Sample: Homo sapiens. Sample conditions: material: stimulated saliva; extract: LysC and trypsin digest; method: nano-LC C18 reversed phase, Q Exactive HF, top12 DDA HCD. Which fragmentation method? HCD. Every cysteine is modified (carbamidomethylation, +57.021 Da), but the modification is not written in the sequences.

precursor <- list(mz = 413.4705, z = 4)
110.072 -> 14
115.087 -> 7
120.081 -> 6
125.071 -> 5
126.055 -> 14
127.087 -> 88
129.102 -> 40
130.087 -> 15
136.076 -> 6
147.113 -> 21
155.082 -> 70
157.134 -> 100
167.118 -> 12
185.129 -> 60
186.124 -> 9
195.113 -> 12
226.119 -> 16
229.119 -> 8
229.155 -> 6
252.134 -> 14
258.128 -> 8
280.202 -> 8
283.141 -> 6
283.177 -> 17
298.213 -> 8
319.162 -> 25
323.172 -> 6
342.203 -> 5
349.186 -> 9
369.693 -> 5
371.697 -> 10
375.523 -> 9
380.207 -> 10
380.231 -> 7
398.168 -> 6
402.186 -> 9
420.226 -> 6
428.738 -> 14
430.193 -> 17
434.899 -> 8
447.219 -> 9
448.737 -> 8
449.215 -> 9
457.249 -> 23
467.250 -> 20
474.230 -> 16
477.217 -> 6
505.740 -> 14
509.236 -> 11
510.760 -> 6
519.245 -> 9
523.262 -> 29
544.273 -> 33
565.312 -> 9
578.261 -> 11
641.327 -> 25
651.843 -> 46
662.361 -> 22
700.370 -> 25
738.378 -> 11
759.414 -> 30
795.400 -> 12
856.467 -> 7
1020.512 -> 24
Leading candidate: GPPPPGKPQGPPPQGDK
Confidence: high, 99%
Modifications: none; Molecular formula: C74H115N21O22; Calculated mass: 1649.8526 Da; Precursor error: +0.2 ppm; Bonds covered: 11 of 16; Neutral mass: 1649.853 Da; Order taken from the database: G1-P2, P5-K7, P8-Q9, G15-D16
Marked peaks: 127.09: a2, 129.10: y1-H2O, 130.09: y1-NH3, 147.11: y1, 155.08: b2, 167.12: internal-PP-CO, 186.12: internal-GK, 195.11: internal-PP, 226.12: internal-PQ, 252.13: b3, 283.14: internal-PQG, 283.18: internal-PGK, 319.16: y3, 323.17: internal-PPQ, 349.19: b4, 369.69: y7++, 380.23: internal-PPGK, 398.17: internal-PQGD, 420.23: b9-NH3++, 428.74: b9++, 430.19: y4-NH3, 434.90: y13+++, 447.22: y4, 448.74: b10-NH3++, 457.25: b10++, 467.25: y14+++, 510.76: y10++, 544.27: y5, 565.31: internal-PGKPQG, 641.33: y6, 651.84: y13++, 700.37: y14++, 738.38: y7, 795.40: y8, 856.47: b9, 1020.51: y10